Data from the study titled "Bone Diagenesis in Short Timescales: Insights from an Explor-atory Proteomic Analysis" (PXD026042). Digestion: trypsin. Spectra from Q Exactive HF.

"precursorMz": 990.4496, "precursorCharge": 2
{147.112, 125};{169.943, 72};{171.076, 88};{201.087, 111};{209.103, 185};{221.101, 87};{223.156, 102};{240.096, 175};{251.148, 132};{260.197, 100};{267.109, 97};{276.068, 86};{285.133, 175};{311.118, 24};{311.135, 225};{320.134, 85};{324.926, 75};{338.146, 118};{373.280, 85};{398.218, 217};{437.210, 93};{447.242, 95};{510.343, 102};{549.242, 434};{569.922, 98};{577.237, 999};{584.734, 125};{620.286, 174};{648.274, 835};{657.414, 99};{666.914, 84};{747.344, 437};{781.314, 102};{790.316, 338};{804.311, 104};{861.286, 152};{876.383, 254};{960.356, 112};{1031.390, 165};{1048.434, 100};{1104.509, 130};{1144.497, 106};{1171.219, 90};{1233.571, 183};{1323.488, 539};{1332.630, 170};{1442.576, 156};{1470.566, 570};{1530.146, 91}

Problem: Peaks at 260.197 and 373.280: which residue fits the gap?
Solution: They sit 113.083 apart, and that matches leucine or isoleucine (L/I) (residue mass 113.084).

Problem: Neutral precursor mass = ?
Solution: Mass (neutral) 1978.885 Da, computed as (m/z − 1.00728) × 2.

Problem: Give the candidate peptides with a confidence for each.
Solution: [-17.0265]-QQAEHAVEGDC[+57.0215]DFHILK
Estimated probability: 0.99
Not ruled out: none close

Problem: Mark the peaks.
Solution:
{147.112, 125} [y1];{169.943, 72} [none];{171.076, 88} [none];{201.087, 111} [internal-AE];{209.103, 185} [internal-HA];{221.101, 87} [none];{223.156, 102} [internal-HI-CO];{240.096, 175} [b2];{251.148, 132} [internal-HI];{260.197, 100} [y2];{267.109, 97} [internal-EH];{276.068, 86} [none];{285.133, 175} [internal-FH];{311.118, 24} [none];{311.135, 225} [b3];{320.134, 85} [internal-AEH-H2O];{324.926, 75} [none];{338.146, 118} [internal-AEH];{373.280, 85} [y3];{398.218, 217} [internal-FHI];{437.210, 93} [none];{447.242, 95} [none];{510.343, 102} [y4];{549.242, 434} [a5];{569.922, 98} [none];{577.237, 999} [b5];{584.734, 125} [none];{620.286, 174} [none];{648.274, 835} [b6];{657.414, 99} [y5];{666.914, 84} [none];{747.344, 437} [b7];{781.314, 102} [none];{790.316, 338} [none];{804.311, 104} [b14(2+)];{861.286, 152} [none];{876.383, 254} [b8];{960.356, 112} [none];{1031.390, 165} [none];{1048.434, 100} [b10];{1104.509, 130} [y9];{1144.497, 106} [none];{1171.219, 90} [none];{1233.571, 183} [y10];{1323.488, 539} [b12];{1332.630, 170} [y11];{1442.576, 156} [none];{1470.566, 570} [b13];{1530.146, 91} [none]

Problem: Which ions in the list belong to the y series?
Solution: y1, y2, y3, y4, y5, y9, y10 and y11.

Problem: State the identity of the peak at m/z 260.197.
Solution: The m/z 260.197 peak is y2, meaning the last 2 residues (LK), charge 1+.